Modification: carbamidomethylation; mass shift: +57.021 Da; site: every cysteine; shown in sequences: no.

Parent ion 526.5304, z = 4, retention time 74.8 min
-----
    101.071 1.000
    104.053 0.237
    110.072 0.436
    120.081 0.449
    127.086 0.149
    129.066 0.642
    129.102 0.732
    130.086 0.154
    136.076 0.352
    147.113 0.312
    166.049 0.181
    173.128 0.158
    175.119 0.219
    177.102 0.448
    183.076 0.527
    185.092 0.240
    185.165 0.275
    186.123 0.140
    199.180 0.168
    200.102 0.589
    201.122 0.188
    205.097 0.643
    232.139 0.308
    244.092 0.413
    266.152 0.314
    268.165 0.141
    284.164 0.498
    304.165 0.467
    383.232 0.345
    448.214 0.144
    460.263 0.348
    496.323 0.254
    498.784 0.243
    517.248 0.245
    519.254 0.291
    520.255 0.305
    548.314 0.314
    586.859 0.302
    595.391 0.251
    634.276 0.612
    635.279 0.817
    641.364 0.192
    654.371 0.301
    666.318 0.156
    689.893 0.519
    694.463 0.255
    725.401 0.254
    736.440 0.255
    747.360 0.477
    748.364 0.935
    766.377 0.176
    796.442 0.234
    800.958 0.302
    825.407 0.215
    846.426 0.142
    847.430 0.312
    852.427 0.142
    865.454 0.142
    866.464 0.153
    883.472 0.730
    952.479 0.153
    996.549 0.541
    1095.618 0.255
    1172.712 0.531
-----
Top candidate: GAGDAMENGKPGPVQVVLVHK, 0.90
Formula: C91H151N27O28S; Theoretical neutral mass: 2102.0943 Da; Explained intensity: 28%; Backbone bonds with an ion: 8 of 20; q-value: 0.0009; From protein: Atlastin-3 (Atl3, Q91YH5); Protein positions: 14-34; Protein's organism: Mus musculus; Measured neutral mass: 2102.092 Da
Explained peaks: 101.07 (a2) | 104.05 (immonium M) | 110.07 (immonium H) | 129.07 (b2) | 129.10 (y1-H2O) | 130.09 (y1-NH3) | 147.11 (y1) | 244.09 (internal-AGD) | 496.32 (y4) | 586.86 (y11++) | 595.39 (y5) | 694.46 (y6) | 736.44 (y14++) | 800.96 (y15++) | 852.43 (b18-NH3++) | 1172.71 (y11)
Apparently also in the isolation window: GFVLDATDGR, 2+, precursor 525.76. Ions: 175.12 (y1) | 205.10 (b2) | 232.14 (y2) | 304.17 (b3) | 448.21 (y4) | 519.25 (y5) | 634.28 (y6) | 747.36 (y7) | 846.43 (y8)

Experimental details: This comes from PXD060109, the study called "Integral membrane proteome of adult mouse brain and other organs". Organism(s): Mus musculus. Recorded for this sample: genotype: wild type; material: bladder; extract: integral membrane fraction (carbonate-extracted); time: adult. Enzymatic digestion was performed using trypsin.